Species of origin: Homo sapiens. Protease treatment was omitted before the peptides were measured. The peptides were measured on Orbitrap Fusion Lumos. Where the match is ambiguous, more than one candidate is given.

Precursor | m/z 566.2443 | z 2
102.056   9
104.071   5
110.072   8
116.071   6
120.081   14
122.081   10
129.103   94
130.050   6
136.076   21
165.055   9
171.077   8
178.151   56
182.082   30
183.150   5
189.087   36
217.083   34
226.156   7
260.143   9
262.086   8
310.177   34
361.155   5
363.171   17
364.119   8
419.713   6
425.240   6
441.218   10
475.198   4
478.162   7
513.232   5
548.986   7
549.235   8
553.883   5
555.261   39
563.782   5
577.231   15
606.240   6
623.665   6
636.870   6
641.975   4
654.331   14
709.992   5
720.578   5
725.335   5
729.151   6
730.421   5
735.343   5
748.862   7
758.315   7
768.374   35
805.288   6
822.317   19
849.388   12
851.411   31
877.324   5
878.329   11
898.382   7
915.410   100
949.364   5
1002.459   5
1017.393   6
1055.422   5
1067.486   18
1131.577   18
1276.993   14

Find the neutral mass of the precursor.
The expression (m/z − 1.00728) × 2 evaluates to 1130.474 Da.

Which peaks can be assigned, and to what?
y1 +Y at 182.08, y2 +K at 310.18, y3 +M at 441.22, y4 +N at 555.26, y5 +V at 654.33, y6 +N at 768.37, y7 +M[+15.9949] at 915.41, b2 +SE at 217.08, b3 +M[+15.9949] at 364.12, b4 +N at 478.16, b5 +V at 577.23, b7 +NM at 822.32, y7-CH4SO at 851.41, y7-NH3 at 898.38, b5-CH4SO at 513.23, b7-CH4SO at 758.32, b7-NH3 at 805.29, a2 at 189.09, a5 at 549.24, int MK at 260.14, int M[+15.9949]N at 262.09, int M[+15.9949]NV at 361.16, int M[+15.9949]NVN at 475.20, immonium E at 102.06, immonium Y at 136.08

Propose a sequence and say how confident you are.
SEM[+15.9949]NVNMKY
Assignment confidence: confident
Alternatives: -

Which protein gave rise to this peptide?
Hepatocyte growth factor receptor (MET, P08581), residues 33 to 41.

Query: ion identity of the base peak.
Peak at m/z 915.410, assigned y7: the last 7 residues (MNVNMKY), charge 1+.

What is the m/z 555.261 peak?
The peak at m/z 555.261 is the ion y4, which here means the last 4 residues (NMKY), charge 1+.

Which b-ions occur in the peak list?
b2, b3, b4, b5 and b7.